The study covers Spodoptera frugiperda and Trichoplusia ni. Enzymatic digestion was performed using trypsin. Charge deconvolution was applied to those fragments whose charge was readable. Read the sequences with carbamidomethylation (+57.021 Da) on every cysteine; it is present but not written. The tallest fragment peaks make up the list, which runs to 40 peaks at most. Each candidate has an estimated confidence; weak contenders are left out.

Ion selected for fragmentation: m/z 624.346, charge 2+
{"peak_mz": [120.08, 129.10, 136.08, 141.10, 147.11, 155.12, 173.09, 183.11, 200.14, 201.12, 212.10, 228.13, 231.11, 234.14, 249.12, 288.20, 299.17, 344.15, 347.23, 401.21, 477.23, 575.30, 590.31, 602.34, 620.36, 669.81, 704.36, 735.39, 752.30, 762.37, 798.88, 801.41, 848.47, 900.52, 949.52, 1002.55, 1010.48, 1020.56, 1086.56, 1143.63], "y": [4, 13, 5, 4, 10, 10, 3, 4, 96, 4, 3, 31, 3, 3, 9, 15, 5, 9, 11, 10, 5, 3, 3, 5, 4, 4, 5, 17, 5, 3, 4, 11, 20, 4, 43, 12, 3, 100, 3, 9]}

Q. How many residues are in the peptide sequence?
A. Length: 12 residues.

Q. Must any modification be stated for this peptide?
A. None to report.

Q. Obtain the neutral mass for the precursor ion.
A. That works out to 1246.677 Da: (m/z − 1.00728) × 2.

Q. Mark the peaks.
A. 147.11 y1; 347.23 y3; 620.36 y6; 735.39 y7; 848.47 y8; 949.52 y9; 1020.56 y10; 228.13 b2; 299.17 b3; 129.10 y1-H2O; 602.34 y6-H2O; 1002.55 y10-H2O; 200.14 a2; 173.09 internal AT; 183.11 internal SL-H2O; 201.12 internal SL

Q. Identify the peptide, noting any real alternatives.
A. NIATLDSSVSLK [almost certain]